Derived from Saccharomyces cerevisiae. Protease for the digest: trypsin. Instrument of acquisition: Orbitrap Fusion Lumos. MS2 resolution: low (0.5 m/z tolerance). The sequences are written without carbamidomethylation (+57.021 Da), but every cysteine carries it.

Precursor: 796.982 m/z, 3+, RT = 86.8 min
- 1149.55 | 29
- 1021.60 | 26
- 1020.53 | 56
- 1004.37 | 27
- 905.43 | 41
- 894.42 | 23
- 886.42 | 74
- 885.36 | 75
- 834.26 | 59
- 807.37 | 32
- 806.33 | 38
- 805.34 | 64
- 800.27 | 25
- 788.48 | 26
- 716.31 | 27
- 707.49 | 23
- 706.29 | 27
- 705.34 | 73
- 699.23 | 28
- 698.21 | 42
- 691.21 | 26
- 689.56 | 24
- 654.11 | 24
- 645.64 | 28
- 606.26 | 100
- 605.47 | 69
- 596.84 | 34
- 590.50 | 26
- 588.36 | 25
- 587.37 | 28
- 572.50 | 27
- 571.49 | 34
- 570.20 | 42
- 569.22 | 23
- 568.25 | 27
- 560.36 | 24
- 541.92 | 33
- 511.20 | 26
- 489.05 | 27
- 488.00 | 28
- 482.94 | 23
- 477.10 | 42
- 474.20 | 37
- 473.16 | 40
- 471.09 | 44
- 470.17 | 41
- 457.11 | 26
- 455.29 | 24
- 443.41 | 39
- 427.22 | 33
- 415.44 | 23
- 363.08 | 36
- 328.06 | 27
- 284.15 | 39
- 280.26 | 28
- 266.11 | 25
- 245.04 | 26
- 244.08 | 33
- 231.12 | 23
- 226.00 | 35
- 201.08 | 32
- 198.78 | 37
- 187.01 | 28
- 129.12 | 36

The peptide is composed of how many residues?
20 residues in total.

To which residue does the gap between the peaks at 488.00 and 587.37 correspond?
For a gap of 99.37, the match is valine (V), with residue mass 99.07.

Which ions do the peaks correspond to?
129.12: y(1)-H2O, 244.08: b(2), 363.08: y(3), 470.17: b(4)-H2O, 477.10: y(4), 488.00: b(4), 587.37: b(5), 606.26: y(5), 698.21: b(6)-H2O, 705.34: y(6), 706.29: y(6)+i, 716.31: b(6), 834.26: y(7), 905.43: y(8), 1020.53: y(9), 1021.60: y(9)+i, 1149.55: y(10)

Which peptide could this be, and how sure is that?
ENEDVEVDT[Phospho]EEDAEVENSEK (confidence 99%)

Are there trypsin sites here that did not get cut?
Count: 0.

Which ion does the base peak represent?
m/z 606.26 is assigned as y(5), that is, the last 5 residues (ENSEK), charge 1+.